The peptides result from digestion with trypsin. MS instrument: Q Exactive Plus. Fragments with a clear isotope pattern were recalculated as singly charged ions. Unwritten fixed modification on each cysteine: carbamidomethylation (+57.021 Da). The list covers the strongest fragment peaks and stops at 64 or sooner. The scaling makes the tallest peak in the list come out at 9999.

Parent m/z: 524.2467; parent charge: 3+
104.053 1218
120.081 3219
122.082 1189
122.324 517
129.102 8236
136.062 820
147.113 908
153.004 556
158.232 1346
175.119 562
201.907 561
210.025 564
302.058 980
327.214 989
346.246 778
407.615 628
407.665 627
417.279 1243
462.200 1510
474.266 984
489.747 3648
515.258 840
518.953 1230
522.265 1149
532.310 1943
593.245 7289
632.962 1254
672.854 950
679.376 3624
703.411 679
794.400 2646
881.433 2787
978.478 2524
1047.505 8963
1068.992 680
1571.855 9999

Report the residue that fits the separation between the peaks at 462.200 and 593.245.
Gap 131.045: methionine (M), residue mass 131.040.

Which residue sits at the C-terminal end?
Lysine, symbol K.

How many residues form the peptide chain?
14 residues long.

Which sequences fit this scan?
M[Oxidation]KGEMPSDFDAKAK
Conf.: secure, 98%
Alternative assignments: -

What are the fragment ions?
imm M (104.053), imm F (120.081), y1-H2O (129.102), y1 (147.113), y3 (346.246), y4 (417.279), b4 (462.200), y9++ (489.747), y5 (532.310), b5 (593.245), y6 (679.376), y7 (794.400), y8 (881.433), y9 (978.478)

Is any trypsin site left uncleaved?
Uncut after K2 and K12; total 2.

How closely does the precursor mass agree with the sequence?
The m/z should be 524.2462 in theory, so the error is +1.0 ppm.

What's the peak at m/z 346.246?
Peak m/z 346.246 -> y3: the last 3 residues (KAK), charge 1+.